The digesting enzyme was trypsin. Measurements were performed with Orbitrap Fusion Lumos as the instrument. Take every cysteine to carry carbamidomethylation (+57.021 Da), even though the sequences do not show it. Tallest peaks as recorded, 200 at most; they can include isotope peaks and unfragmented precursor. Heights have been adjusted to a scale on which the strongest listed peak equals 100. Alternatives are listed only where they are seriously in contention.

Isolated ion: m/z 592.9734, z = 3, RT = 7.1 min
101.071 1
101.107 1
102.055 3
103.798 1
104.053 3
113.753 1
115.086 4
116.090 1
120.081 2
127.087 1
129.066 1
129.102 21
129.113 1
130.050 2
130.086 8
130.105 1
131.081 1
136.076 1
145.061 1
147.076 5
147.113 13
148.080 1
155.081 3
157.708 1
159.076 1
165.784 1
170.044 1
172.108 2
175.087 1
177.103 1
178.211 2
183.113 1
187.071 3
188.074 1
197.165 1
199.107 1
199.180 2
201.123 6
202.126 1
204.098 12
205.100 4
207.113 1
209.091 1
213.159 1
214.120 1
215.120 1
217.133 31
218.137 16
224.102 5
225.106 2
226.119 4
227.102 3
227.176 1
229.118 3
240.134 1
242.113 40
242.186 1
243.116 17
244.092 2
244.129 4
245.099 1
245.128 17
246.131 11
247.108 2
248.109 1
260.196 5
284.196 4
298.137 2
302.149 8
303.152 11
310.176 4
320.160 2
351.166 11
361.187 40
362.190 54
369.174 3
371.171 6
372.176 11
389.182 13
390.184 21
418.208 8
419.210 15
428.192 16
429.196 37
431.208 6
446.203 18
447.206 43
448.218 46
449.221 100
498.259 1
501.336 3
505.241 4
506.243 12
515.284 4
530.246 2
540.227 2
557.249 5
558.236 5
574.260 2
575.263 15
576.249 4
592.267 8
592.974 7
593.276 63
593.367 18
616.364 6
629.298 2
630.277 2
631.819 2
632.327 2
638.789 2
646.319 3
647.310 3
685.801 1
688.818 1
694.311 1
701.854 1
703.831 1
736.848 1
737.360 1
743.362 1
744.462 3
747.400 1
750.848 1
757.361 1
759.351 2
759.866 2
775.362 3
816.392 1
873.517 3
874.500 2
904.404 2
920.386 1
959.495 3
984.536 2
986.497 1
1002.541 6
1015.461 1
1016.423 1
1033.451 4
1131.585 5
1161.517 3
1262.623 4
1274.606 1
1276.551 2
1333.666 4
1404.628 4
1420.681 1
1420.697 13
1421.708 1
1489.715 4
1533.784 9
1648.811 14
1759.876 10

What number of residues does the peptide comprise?
15 residues in total.

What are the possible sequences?
KDISAMEEEKDQLIK
Match confidence: secure, 99%

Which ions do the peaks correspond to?
147.11 y1, 260.20 y2, 501.34 y4, 616.36 y5, 744.46 y6, 1002.54 y8, 1131.59 y9, 1262.62 y10, 631.82 y10++, 1333.67 y11, 1420.70 y12, 1533.78 y13, 1648.81 y14, 244.13 b2, 515.28 b5, 646.32 b6, 775.36 b7, 904.40 b8, 1033.45 b9, 1276.55 b11, 638.79 b11++, 1404.63 b12, 759.35 b13++, 129.10 y1-H2O, 130.09 y1-NH3, 242.19 y2-H2O, 984.54 y8-H2O, 701.85 y12-H2O++, 816.39 y14-NH3++, 226.12 b2-H2O, 227.10 b2-NH3, 498.26 b5-NH3, 629.30 b6-NH3, 757.36 b7-H2O, 1016.42 b9-NH3, 630.28 b11-NH3++, 694.31 b12-NH3++, 750.85 b13-NH3++, 101.11 a1, 592.97 precursor+++, 101.07 imm(Q), 102.06 imm(E), 104.05 imm(M), 632.33 y10++ isotope, 1421.71 y12 isotope

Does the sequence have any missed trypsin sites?
2 altogether: after K1 and K10.

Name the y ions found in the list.
y1, y2, y4, y5, y6, y8, y9, y10, y11, y12, y13 and y14.

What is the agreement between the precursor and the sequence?
+0.5 ppm, based on a calculated m/z of 592.9731.

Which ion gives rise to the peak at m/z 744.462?
The annotation at m/z 744.462 is y6, which stands for the last 6 residues (KDQLIK), charge 1+.